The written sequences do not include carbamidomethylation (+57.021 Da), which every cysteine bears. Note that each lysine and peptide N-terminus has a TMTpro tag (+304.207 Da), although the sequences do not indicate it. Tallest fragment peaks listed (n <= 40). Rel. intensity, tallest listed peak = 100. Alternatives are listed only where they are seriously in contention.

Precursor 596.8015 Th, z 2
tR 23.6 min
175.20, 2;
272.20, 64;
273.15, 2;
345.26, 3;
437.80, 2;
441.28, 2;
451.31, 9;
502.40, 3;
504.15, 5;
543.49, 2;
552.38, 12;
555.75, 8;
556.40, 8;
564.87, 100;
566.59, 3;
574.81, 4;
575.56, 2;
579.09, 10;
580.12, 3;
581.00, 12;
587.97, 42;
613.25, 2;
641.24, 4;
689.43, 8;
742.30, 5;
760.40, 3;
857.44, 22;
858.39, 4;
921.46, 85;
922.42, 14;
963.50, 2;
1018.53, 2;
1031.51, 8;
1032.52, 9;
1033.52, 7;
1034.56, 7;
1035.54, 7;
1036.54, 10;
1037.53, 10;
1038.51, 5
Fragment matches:
ion	m/z
y1	175.20
y2	272.20
p-H2O^2+	587.97
y6-NH3	742.30
b5	921.46
b5 iso1	922.42
b6	1018.53
Proposed peptide: EM[+15.9949]PQDPR - 80%
Measured neutral mass: 1191.588 Da

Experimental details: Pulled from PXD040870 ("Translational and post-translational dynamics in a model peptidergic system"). Taxonomy: Rattus norvegicus. Sample details: strain: Sprague Dawley; material: supraoptic nucleus (neuronal cell bodies); group: treatments mixed within TMT plex: control and 48 h water deprivation; fraction: 13. The protease used was trypsin. Fragmentation: CID; instrument: Orbitrap Fusion Lumos. Fragments were measured at unit resolution, so match them within 0.5 m/z.